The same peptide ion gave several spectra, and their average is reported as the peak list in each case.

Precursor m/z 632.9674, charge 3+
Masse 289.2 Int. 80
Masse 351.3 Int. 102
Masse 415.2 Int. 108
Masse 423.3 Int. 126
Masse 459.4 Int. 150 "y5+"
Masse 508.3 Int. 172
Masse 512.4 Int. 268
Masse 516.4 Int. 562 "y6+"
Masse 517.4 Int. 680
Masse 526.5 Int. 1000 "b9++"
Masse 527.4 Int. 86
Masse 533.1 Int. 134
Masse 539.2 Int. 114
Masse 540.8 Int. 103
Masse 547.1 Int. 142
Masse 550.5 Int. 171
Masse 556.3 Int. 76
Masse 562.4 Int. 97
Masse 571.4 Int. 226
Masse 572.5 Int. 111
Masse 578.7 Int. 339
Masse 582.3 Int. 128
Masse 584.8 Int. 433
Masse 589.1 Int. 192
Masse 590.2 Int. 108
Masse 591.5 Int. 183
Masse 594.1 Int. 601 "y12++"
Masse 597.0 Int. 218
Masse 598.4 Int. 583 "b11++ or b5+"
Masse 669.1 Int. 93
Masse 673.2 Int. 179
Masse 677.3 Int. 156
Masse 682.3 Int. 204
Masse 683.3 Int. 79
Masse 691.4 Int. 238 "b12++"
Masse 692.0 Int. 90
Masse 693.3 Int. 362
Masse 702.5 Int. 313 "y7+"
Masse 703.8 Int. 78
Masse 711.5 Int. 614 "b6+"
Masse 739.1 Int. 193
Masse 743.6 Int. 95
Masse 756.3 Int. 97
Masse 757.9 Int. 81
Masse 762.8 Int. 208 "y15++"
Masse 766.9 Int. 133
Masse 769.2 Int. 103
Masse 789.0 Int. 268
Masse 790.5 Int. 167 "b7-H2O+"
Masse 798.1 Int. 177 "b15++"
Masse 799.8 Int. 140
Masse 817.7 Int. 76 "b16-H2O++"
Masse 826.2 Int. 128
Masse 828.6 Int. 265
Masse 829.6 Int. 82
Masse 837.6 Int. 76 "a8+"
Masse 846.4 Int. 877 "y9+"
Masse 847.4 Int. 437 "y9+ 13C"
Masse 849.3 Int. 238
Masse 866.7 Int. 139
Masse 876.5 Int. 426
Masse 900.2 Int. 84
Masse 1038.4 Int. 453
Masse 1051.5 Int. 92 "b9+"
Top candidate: EEDHSLPGWGSWGGVGVK
Conf.: 0.99
Close rivals: -
Calculated mass: 1895.8802 Da | Intensity explained: 42% | Bond coverage: 7 of 17 | Protein: Uncharacterized protein C57A7.06 (SPAC57A7.06, P87137) | Location: 816-833 | Protein's organism: Schizosaccharomyces pombe | Residues the ladder does not order: E1-D3, H4-L6, P7-W9, G10-S11, G14-V15, G16-K18

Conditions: The origin of the sample is Schizosaccharomyces pombe. Fragmentation technique: CID. Low-resolution MS/MS; allow 0.5 m/z on fragment masses.